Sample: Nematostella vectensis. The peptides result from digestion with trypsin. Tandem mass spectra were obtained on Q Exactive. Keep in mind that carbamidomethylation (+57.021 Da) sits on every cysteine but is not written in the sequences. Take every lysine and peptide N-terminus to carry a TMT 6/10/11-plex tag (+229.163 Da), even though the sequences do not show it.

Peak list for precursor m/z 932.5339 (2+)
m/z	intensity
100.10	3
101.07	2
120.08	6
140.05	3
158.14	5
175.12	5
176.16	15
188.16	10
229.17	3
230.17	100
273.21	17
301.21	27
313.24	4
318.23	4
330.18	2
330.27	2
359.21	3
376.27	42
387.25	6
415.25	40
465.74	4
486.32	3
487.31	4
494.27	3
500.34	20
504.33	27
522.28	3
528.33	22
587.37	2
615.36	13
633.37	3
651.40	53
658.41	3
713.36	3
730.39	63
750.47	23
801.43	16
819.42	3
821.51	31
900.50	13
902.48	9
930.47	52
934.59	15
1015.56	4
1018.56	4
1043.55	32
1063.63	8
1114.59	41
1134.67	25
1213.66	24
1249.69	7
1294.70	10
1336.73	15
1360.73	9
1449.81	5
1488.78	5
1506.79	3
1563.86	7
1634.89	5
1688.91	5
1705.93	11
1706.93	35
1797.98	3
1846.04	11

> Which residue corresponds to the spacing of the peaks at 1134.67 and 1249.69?
The spacing of 115.02 matches aspartate (D), whose residue mass is 115.03.

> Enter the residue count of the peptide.
The peptide has 13 residues.

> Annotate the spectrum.
y1 +K	376.27
y2 +Q	504.33
y3 +F	651.40
y4 +V	750.47
y5 +A	821.51
y6 +I	934.59
y7 +E	1063.63
y8 +A	1134.67
y9 +D	1249.69
y10 +S	1336.73
y11 +L	1449.81
y12 +N	1563.86
b1 +A	301.21
b2 +N	415.25
b3 +L	528.33
b4 +S	615.36
b5 +D	730.39
b6 +A	801.43
b7 +E	930.47
b8 +I	1043.55
b9 +A	1114.59
b10 +V	1213.66
b11 +F	1360.73
b12 +Q	1488.78
y2-18	486.32
y2-17	487.31
b5-17	713.36
a1	273.21
a2	387.25
a3	500.34
a4	587.37
a7	902.48
a8	1015.56
Imm-Q	101.07
Imm-F	120.08
cleaved tag	230.17

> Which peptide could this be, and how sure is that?
- ANLSDAEIAVFQK, near certain, 99%

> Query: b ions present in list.
b1, b2, b3, b4, b5, b6, b7, b8, b9, b10, b11 and b12.